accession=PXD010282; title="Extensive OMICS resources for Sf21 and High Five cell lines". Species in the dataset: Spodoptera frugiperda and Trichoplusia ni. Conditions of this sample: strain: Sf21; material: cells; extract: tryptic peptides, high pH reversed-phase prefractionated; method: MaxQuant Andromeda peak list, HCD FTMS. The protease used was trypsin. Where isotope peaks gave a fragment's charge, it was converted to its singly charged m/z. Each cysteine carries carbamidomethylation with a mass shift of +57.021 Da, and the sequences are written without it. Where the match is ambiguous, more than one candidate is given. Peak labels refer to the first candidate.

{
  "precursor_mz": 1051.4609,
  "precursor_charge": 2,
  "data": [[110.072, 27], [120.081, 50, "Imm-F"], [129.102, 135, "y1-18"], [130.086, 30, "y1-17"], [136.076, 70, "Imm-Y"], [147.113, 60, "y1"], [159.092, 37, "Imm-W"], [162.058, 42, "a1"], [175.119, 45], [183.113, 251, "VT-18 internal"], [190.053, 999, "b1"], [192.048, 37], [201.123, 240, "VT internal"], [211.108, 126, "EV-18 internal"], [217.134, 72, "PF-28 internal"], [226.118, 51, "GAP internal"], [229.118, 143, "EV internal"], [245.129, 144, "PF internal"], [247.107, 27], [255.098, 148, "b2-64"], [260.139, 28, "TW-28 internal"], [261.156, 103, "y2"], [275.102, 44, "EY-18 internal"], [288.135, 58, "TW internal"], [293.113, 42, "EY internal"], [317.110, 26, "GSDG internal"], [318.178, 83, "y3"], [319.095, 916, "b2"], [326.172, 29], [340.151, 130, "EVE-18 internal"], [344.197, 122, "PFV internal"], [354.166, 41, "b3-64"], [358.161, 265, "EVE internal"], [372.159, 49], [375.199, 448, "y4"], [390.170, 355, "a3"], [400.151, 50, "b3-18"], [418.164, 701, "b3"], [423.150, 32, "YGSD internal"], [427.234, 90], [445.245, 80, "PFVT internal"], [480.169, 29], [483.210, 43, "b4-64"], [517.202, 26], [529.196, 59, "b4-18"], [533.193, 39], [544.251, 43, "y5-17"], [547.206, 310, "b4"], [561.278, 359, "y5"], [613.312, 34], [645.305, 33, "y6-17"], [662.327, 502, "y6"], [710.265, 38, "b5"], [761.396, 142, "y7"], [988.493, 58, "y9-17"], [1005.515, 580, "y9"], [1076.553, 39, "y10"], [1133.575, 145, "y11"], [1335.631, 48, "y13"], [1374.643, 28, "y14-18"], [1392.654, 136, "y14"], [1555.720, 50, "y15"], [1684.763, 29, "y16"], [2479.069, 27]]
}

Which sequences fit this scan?
[Acetyl]-M[Oxidation]EVEYGSDGAPFVTWGGNK
Conf.: near certain, 99%
Other candidates: none close

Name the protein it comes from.
Clavesin-1-like (LOC118273547, A0A9R0DAU9, Spodoptera frugiperda), residues 1 to 19; it is shared, with other genes numbering 1.

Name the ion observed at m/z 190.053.
The ion b1 gives the peak at m/z 190.053; it corresponds to the first residue (M), charge 1+.

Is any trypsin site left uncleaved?
Zero missed sites.

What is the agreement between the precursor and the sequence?
Theoretical m/z = 1051.4622, thus error = -1.2 ppm.